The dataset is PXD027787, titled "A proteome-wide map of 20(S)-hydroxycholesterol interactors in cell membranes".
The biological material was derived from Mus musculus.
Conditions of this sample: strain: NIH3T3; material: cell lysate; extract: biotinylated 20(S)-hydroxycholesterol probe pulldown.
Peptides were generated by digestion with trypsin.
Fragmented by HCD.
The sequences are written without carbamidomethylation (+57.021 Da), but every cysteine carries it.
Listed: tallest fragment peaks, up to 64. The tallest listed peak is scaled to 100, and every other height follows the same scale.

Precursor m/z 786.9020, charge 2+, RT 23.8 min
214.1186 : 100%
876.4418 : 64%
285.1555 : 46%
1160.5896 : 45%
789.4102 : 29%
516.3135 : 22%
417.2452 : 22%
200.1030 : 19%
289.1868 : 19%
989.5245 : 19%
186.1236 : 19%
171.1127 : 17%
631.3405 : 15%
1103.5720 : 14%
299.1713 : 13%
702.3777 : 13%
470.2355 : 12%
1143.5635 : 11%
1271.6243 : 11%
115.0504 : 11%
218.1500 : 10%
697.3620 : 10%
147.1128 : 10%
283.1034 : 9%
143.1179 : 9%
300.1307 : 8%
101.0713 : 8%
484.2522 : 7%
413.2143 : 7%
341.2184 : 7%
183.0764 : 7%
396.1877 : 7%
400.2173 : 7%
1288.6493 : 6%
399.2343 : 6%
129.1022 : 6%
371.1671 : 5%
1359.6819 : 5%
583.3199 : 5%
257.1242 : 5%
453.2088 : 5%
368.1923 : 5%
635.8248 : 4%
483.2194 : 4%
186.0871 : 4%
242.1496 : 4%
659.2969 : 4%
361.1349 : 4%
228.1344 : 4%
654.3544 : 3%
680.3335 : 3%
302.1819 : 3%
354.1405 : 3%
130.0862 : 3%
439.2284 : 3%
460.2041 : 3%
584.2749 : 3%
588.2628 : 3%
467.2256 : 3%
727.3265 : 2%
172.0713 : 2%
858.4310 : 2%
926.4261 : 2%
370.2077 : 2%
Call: (+43.01)-AVAQGNLSSADVQAAK
Reliability: medium
Other possibilities: -
Labelled peaks: 101.0713 is Imm-Q, 115.0504 is b1, 129.1022 is y1-H2O, 130.0862 is y1-NH3, 143.1179 is int(VA-CO), 147.1128 is y1, 171.1127 is int(VA), 172.0713 is int(GN), 186.0871 is int(QG), 186.1236 is a2, 200.1030 is int(AQ), 214.1186 is b2, 218.1500 is y2, 228.1344 is int(NL), 257.1242 is int(AQG), 285.1555 is b3, 289.1868 is y3, 299.1713 is int(VAQ), 300.1307 is int(QGN), 361.1349 is int(SSAD), 370.2077 is int(VQAA), 371.1671 is int(AQGN), 396.1877 is b4-NH3, 399.2343 is y4-H2O, 400.2173 is y4-NH3, 413.2143 is b4, 417.2452 is y4, 453.2088 is b5-NH3, 470.2355 is b5, 516.3135 is y5, 584.2749 is b6, 631.3405 is y6, 635.8248 is y13-H2O 2+, 697.3620 is b7, 702.3777 is y7, 789.4102 is y8, 858.4310 is y9-H2O, 876.4418 is y9, 989.5245 is y10, 1103.5720 is y11, 1143.5635 is y12-NH3, 1160.5896 is y12, 1271.6243 is y13-NH3, 1288.6493 is y13, 1359.6819 is y14